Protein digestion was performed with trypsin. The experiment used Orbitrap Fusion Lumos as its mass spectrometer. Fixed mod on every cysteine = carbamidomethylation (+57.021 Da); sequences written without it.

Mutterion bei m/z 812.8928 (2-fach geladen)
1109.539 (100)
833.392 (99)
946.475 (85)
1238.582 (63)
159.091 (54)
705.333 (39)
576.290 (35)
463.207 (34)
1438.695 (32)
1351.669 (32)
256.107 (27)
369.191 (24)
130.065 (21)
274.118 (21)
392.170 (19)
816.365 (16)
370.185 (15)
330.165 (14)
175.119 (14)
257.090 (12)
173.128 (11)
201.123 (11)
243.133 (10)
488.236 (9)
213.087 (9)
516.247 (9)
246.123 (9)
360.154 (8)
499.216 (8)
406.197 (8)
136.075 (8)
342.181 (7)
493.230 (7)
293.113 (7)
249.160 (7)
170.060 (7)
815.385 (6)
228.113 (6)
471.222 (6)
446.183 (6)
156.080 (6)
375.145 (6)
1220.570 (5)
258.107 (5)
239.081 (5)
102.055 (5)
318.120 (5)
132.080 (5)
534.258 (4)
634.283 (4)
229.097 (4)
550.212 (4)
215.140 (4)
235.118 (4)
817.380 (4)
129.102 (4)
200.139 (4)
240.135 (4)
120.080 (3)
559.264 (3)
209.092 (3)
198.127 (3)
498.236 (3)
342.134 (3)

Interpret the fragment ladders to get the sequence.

At charge 2+, a precursor m/z of 812.8928 gives a neutral mass of 1623.771 Da.

y ladder from the C-terminus, baseline water + proton = 19.018:
y1 175.119: +156.101 = R
y3 392.170: +217.051 = a gap consistent with C(+57.02) + G
y4 463.207: +71.037 = A
y5 576.290: +113.083 = L/I
y6 705.333: +129.043 = E
y7 833.392: +128.059 = Q
y8 946.475: +113.083 = L/I
y9 1109.539: +163.064 = Y
y10 1238.582: +129.043 = E
y11 1351.669: +113.087 = L/I
y12 1438.695: +87.026 = S
Intact peptide (MH+) less the final y ion: 186.08 = W

b series | from N-terminus | start H+ (1.007):
b2 274.118: +273.111 = a gap consistent with C(+57.02) + L/I, or S + W
b4 516.247: +242.129 = a gap consistent with E + L/I, or K + N

Together the steps give WSLEYLQELA{217.051}R, with each open stretch written as its mass. L is written for L/I.

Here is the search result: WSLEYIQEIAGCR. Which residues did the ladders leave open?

Gap 217.051 -> GC(cam) (217.052)
Calculated mass 1623.772 Da; observed 1623.771 Da.

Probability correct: 99%
Assignments:
y9: 1109.539
y7: 833.392
y8: 946.475
y10: 1238.582
W immonium: 159.091
y6: 705.333
y5: 576.290
y4: 463.207
y12: 1438.695
y11: 1351.669
b2-H2O: 256.107
b3-H2O: 369.191
b2: 274.118
y3: 392.170
y7-NH3: 816.365
int(SLE): 330.165
y1: 175.119
int(SL-CO): 173.128
int(SL): 201.123
int(LE): 243.133
b4: 516.247
a2: 246.123
int(LEY): 406.197
Y immonium: 136.075
int(SLEY): 493.230
int(EY): 293.113
y7-H2O: 815.385
y4-NH3: 446.183
y3-NH3: 375.145
y10-H2O: 1220.570
int(QE): 258.107
E immonium: 102.055
y2-NH3: 318.120
int(EYIQ): 534.258
int(LE-CO): 215.140
y5-NH3: 559.264
b4-H2O: 498.236